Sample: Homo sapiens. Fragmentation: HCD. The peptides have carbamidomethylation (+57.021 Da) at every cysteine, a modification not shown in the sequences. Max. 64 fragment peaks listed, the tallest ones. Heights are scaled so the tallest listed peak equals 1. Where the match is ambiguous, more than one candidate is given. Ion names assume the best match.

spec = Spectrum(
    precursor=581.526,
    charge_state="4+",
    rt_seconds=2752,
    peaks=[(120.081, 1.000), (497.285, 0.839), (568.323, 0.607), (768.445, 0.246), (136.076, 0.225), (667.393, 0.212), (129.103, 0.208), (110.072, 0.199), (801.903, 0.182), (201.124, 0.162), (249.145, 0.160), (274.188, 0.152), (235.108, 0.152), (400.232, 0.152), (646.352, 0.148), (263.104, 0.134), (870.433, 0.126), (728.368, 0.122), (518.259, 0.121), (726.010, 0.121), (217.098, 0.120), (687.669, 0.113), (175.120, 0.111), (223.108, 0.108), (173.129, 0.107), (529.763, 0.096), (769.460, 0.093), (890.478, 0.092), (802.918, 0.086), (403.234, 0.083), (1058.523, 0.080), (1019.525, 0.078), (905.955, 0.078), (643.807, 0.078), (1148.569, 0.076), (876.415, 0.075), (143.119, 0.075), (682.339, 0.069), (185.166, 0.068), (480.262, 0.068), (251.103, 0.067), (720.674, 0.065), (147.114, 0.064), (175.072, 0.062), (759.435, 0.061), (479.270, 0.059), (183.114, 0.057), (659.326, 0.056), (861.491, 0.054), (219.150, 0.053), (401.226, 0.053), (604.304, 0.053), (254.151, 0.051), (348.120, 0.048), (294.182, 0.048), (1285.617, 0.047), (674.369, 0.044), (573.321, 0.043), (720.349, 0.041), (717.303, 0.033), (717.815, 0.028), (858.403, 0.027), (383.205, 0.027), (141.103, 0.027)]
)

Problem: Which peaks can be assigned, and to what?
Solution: F immonium = 120.081 | Y immonium = 136.076 | H immonium = 110.072 | y13++ = 801.903 | y2 = 274.188 | a2 = 235.108 | y5 = 646.352 | b2 = 263.104 | y14++ = 870.433 | y12++ = 728.368 | y4 = 518.259 | y18+++ = 726.010 | y17+++ = 687.669 | y1 = 175.120 | int SY-CO = 223.108 | y7 = 890.478 | y3 = 403.234 | y8 = 1019.525 | y15++ = 905.955 | y9 = 1148.569 | int SY = 251.103 | y6 = 759.435 | y15+++ = 604.304 | y10 = 1285.617

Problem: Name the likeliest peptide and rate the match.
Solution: FDSYAHFGIHEEMLKDEVR
Confidence in the match: high, 99%

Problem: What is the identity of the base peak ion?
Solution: The ion at m/z 120.081 is F immonium, corresponding to the immonium ion of phenylalanine.